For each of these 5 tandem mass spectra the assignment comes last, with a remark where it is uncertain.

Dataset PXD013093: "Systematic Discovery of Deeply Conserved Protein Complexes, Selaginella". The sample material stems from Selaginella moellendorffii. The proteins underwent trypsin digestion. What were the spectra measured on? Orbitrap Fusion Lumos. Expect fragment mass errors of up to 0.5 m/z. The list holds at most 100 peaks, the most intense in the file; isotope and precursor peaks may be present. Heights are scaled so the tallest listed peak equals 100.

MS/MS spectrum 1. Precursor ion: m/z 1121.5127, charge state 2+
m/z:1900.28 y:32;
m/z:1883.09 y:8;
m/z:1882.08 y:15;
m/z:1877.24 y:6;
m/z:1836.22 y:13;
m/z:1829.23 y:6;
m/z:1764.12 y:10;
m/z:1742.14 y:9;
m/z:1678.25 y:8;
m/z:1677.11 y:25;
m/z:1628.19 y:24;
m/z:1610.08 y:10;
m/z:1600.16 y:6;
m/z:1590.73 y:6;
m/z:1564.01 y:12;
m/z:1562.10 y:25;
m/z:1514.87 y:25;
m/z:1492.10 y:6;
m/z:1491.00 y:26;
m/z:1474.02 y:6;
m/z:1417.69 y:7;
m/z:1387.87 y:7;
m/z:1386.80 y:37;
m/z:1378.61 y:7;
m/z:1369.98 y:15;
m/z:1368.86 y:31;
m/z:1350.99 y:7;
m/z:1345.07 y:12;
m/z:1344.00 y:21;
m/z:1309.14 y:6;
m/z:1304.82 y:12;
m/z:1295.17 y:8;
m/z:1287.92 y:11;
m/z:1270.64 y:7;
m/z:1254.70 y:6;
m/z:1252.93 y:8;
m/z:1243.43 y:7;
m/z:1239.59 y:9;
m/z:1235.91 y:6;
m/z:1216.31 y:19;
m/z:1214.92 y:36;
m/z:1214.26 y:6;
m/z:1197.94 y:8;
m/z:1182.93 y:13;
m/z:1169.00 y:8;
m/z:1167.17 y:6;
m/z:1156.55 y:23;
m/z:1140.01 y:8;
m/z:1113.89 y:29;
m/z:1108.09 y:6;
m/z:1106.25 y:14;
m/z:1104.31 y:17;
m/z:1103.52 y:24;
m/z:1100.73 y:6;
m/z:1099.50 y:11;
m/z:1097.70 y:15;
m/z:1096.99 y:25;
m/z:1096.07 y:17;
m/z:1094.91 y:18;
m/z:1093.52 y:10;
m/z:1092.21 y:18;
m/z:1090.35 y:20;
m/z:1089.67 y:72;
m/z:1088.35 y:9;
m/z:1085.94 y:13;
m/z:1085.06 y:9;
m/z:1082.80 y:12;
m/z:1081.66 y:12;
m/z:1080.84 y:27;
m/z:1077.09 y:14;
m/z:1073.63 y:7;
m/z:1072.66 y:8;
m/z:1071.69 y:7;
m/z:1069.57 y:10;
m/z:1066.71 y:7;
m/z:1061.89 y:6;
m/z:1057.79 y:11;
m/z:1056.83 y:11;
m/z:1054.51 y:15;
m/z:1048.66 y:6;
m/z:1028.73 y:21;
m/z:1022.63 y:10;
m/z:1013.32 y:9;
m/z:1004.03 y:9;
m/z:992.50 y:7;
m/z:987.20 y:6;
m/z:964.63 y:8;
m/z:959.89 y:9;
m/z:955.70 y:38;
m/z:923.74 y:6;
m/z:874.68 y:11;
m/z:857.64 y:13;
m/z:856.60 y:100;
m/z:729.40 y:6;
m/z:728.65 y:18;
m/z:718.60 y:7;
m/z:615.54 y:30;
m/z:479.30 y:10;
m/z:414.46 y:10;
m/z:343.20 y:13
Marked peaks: y4 414.46 | b4 479.30 | y6 615.54 | y7 728.65 | y8 856.60 | y8 iso1 857.64 | y9 955.70 | b9 1028.73 | y10 1056.83 | y11 1113.89 | y12-NH3 1197.94 | y12 1214.92 | b12 1287.92 | y13 1344.00 | y13 iso1 1345.07 | b13-H2O 1368.86 | b13-H2O iso1 1369.98 | b13 1386.80 | b13 iso1 1387.87 | y14-NH3 1474.02 | y14 1491.00 | y14 iso1 1492.10 | b14 1514.87 | y15 1562.10 | b15-H2O 1610.08 | y16 1677.11 | y16 iso1 1678.25 | b16 1742.14 | y17 1764.12 | b17 1829.23 | y18 1877.24 | b18-H2O 1882.08 | b18 1900.28
Putative IDs:
1. AM(diox)MISDAM(ox)ETGTVQINSAPAR - about even, 50%
2. AMM(diox)ISDAM(ox)ETGTVQINSAPAR - about even, 40%
Localization is not certain.

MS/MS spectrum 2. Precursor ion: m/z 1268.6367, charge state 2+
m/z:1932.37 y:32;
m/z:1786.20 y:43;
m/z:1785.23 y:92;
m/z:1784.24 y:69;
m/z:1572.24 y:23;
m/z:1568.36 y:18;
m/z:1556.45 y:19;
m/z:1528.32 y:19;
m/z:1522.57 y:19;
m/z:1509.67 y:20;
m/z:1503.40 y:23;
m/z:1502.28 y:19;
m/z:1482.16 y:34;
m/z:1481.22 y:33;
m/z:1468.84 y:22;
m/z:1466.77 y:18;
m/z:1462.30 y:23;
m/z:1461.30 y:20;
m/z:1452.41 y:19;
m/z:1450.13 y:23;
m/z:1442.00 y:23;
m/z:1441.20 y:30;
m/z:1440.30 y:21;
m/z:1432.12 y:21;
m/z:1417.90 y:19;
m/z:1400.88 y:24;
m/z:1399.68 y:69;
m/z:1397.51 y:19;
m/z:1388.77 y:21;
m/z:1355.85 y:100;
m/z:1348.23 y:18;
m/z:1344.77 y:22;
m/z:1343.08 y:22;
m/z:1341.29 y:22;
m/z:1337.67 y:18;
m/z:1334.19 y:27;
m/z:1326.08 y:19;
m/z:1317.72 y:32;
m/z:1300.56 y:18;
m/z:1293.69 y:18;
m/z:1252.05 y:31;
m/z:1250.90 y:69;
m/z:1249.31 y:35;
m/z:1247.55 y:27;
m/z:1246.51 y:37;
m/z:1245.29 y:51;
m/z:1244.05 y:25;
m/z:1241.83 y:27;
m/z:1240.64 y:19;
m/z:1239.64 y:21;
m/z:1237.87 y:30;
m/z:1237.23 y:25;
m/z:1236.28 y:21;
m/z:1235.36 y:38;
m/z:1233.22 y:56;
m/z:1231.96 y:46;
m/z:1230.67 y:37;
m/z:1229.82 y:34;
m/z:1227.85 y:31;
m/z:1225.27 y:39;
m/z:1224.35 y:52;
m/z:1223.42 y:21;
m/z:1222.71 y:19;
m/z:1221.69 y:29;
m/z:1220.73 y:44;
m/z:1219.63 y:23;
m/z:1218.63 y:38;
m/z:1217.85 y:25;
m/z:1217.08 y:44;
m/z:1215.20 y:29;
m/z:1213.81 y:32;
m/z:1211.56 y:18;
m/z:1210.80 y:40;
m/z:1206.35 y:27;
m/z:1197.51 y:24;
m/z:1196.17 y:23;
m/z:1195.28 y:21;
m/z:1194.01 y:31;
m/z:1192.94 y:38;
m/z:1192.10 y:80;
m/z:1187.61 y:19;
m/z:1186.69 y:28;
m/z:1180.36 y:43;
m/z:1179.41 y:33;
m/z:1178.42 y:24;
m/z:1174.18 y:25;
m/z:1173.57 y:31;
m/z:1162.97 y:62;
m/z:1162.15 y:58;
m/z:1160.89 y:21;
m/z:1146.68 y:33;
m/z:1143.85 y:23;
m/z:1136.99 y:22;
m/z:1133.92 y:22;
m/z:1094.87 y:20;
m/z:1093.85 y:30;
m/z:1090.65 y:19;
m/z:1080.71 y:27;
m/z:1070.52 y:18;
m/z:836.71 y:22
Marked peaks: no ion series assigned
Putative IDs: none found

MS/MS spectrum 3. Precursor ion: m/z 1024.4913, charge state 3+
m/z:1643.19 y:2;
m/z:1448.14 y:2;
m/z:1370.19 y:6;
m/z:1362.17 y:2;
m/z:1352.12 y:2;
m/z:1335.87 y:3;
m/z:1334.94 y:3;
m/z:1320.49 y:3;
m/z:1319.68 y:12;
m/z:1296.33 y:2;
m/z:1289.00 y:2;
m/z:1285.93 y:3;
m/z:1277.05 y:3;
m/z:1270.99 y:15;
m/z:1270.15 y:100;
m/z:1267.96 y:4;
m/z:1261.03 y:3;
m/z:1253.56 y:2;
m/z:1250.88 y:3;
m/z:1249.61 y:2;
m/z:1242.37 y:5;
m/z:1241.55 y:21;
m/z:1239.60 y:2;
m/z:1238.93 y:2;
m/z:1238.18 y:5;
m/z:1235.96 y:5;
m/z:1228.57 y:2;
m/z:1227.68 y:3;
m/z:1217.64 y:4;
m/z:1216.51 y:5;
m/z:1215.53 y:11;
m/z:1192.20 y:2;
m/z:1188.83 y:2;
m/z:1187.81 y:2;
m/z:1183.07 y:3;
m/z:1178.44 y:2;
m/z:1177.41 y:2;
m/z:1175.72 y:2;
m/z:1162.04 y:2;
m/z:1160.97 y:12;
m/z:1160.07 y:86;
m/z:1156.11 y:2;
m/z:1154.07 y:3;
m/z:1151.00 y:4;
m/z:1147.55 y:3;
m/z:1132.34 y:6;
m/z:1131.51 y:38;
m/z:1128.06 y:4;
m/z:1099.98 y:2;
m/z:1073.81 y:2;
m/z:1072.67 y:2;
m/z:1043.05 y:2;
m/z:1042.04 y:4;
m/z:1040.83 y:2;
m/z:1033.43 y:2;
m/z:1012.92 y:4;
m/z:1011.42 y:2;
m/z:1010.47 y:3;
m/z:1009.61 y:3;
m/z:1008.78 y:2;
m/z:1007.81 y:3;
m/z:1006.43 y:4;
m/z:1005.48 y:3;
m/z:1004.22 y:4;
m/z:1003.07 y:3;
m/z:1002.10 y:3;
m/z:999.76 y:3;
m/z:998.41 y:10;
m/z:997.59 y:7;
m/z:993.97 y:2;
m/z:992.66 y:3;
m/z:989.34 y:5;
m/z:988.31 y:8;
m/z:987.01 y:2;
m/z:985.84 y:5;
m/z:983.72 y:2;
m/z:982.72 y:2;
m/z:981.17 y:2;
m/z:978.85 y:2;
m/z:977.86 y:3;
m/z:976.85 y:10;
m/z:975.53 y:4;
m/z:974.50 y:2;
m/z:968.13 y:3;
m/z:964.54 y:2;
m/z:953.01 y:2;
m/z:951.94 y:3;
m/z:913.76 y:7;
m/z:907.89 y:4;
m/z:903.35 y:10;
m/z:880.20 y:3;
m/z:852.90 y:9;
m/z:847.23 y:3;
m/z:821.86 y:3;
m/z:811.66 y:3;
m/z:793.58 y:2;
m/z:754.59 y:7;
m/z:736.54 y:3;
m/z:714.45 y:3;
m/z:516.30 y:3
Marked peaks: no ion series assigned
Putative IDs: none found

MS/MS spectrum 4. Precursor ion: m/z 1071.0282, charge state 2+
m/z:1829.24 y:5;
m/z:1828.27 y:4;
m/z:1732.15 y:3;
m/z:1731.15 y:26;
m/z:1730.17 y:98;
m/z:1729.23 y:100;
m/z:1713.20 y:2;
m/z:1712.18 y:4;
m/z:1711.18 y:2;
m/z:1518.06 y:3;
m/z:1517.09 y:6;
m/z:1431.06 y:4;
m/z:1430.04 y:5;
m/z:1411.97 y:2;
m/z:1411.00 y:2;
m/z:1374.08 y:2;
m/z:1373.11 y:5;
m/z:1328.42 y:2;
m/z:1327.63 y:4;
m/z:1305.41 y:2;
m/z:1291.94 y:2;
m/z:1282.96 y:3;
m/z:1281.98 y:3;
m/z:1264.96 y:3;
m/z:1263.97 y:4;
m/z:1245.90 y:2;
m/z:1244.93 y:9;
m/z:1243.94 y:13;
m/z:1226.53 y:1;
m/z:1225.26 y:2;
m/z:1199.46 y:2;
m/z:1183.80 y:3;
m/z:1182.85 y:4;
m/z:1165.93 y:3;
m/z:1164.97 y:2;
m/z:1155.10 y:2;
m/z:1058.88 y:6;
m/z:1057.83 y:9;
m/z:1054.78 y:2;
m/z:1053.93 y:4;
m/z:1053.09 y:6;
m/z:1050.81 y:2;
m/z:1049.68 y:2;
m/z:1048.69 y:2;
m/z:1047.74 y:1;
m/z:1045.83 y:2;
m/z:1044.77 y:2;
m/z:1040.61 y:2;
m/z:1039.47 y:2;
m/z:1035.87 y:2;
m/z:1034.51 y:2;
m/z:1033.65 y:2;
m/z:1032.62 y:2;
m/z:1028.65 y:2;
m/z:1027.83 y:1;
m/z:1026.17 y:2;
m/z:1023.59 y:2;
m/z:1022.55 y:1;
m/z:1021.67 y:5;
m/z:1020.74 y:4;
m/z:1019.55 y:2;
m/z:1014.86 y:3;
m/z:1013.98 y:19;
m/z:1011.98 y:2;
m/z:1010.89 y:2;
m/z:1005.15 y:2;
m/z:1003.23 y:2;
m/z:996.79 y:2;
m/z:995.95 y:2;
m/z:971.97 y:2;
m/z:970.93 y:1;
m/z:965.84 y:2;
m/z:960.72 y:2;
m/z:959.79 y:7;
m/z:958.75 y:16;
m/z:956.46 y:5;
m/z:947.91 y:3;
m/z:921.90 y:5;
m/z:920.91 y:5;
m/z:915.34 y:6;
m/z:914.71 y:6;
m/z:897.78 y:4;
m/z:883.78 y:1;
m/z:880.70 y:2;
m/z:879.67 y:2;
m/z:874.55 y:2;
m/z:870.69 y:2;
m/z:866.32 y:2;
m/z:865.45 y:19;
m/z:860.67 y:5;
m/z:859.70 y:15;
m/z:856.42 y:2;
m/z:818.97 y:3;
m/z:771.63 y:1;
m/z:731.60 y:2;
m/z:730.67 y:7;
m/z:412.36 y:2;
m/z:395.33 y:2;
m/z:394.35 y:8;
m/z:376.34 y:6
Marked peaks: b4-H2O 394.35 | b4-H2O iso1 395.33 | b4 412.36 | y6 730.67 | y6 iso1 731.60 | y7 859.70 | y7 iso1 860.67 | b8 897.78 | y15++ 914.71 | y8 958.75 | y8 iso1 959.79 | y17++ 1013.98 | y9 1057.83 | y9 iso1 1058.88 | b10-NH3 1165.93 | b10 1182.85 | b10 iso1 1183.80 | y10 1243.94 | y10 iso1 1244.93 | b11-H2O 1263.97 | b11 1281.98 | b11 iso1 1282.96 | y11-H2O 1411.97 | y11 1430.04 | y11 iso1 1431.06 | y12 1517.09 | y12 iso1 1518.06 | y14-H2O 1711.18 | y14 1729.23 | y14 iso1 1730.17 | y15 1828.27 | y15 iso1 1829.24
Putative IDs:
1. NPTVPDSWWVVENNDVIR at M+1 - almost certain, 99%
Share of listed intensity explained: 65%
Residues the ladder does not order: P2-T3, P5-D6, N13-R18

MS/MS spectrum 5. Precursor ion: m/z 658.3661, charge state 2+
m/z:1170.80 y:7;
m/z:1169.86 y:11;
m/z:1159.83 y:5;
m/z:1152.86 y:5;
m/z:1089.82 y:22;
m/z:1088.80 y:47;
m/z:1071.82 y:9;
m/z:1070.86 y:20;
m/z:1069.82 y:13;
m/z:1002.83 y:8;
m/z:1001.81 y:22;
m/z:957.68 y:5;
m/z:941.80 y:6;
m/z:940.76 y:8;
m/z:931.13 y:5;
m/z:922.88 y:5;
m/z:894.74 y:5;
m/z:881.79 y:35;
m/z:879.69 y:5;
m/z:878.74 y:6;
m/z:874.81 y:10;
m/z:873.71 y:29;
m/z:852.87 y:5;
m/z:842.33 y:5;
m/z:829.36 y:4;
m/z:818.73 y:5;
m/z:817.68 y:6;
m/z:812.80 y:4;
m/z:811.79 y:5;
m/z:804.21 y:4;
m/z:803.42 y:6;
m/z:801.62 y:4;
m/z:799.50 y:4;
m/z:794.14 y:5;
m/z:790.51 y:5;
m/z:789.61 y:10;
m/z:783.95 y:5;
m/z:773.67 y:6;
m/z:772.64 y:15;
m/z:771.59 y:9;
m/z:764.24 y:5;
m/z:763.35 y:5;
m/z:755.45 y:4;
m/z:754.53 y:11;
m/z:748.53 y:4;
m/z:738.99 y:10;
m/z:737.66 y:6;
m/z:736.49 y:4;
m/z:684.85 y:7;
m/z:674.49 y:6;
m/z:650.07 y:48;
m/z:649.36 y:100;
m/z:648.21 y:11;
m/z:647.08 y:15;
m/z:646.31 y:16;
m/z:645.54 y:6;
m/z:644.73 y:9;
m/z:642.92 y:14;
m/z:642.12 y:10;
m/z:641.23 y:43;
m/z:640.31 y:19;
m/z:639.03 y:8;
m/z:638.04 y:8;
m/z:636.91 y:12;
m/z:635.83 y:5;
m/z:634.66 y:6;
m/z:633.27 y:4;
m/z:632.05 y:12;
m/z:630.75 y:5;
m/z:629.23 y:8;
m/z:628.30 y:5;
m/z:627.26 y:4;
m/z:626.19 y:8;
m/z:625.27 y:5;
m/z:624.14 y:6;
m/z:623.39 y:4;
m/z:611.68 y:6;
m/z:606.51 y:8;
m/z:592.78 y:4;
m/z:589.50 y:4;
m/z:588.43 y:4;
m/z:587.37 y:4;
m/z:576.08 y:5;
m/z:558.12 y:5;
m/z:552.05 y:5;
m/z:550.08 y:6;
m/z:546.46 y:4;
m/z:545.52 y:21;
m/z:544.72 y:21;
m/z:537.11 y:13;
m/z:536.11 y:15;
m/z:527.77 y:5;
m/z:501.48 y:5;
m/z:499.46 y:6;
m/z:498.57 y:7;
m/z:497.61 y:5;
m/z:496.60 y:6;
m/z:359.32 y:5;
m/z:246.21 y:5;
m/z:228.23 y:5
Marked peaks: precursor-H2O++ 649.36 | b7-H2O 754.53 | b7-H2O iso1 755.45 | y7 or b7 772.64 | y8 873.71 | y8 iso1 874.81 | b9 957.68 | y9 1001.81 | y9 iso1 1002.83 | b10 1070.86 | y10 1088.80 | y10 iso1 1089.82 | b11-NH3 1152.86 | b11 1169.86 | b11 iso1 1170.80
Putative IDs:
1. NLSQTN(deam)LNALVK - about even, 45%
2. NLSQTNLN(deam)ALVK - less likely, 30%
3. NLSQ(deam)TNLNALVK - less likely, 15%
Localization is not certain.